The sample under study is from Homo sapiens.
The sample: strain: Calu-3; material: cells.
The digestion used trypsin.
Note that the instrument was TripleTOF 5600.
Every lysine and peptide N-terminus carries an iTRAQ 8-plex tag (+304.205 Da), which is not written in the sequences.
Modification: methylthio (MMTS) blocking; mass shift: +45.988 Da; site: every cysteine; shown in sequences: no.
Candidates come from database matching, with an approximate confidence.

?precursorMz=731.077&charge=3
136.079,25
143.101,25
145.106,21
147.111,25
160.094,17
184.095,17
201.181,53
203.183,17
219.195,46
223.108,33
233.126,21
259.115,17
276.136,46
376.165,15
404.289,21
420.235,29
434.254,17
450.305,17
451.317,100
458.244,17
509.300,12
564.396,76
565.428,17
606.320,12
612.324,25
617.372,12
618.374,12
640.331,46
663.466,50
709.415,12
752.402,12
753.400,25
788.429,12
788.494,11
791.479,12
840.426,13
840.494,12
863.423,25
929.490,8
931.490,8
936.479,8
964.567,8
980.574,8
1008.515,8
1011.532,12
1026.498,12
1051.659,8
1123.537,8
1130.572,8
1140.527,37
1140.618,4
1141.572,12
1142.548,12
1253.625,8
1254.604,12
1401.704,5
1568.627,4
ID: DGYISNGELFQVLK (very high, 99%)
Elemental formula: C86[13C]14H159N23[15N]2O29
Theoretical neutral mass: 2190.2146 Da
Matched intensity: 37%
Precursor neutral mass: 2190.209 Da
Order not shown by the fragments: G2-Y3, N6-E8, F10-Q11
Explained peaks:
mz,ion
451.317,y(1)
564.396,y(2)
663.466,y(3)
640.331,b(3)
1140.527,b(8)
420.235,b(1)
612.324,a(3)
753.400,b(4)
840.426,b(5)
936.479,b(6)-H2O
1051.659,y(6)
1123.537,b(8)-NH3
1253.625,b(9)